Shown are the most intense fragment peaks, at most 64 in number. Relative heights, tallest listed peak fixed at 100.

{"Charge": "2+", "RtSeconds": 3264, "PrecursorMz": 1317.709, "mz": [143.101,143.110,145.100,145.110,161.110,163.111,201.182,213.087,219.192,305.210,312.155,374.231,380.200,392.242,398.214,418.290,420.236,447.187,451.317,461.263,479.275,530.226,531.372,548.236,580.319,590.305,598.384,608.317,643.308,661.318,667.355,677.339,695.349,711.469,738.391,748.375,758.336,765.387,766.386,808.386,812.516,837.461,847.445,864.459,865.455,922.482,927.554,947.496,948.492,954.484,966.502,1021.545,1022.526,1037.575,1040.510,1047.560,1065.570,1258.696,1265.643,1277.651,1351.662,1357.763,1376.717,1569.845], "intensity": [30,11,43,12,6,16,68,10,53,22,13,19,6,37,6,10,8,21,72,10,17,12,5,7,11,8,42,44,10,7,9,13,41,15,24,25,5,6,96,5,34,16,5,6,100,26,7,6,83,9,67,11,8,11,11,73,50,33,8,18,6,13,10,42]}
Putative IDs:
- (+304.21)-SSESAVTVPDVPSFDTLFK(+304.21) | very high
Modifications: an iTRAQ 8-plex tag on the N-terminus and an iTRAQ 8-plex tag on K19
Theoretical neutral mass: 2633.4050 Da
Matched intensity: 73%
Bonds covered: 14 of 18
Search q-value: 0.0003
Peak assignments:
451.317,y1
598.384,y2
711.469,y3
812.516,y4
1258.696,y8
1357.763,y9
1569.845,y11
392.242,b1
479.275,b2
608.317,b3
695.349,b4
766.386,b5
865.455,b6
966.502,b7
1065.570,b8
1277.651,b10
1376.717,b11
461.263,b2-H2O
590.305,b3-H2O
677.339,b4-H2O
748.375,b5-H2O
847.445,b6-H2O
948.492,b7-H2O
1047.560,b8-H2O
580.319,a3
667.355,a4
738.391,a5
837.461,a6
1037.575,a8
213.087,internal PD
312.155,internal VPD
447.187,internal PSFD
548.236,internal PSFDT
643.308,internal PDVPSF
661.318,internal PSFDTL
305.210,intact tag

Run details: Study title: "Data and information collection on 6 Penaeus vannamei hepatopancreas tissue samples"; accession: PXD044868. This one is from Penaeus vannamei. Conditions of this sample: material: hepatopancreas; treatment: white spot syndrome virus infection; time: 12 h post infection. Proteolysis: trypsin. MS instrument: Q Exactive HF.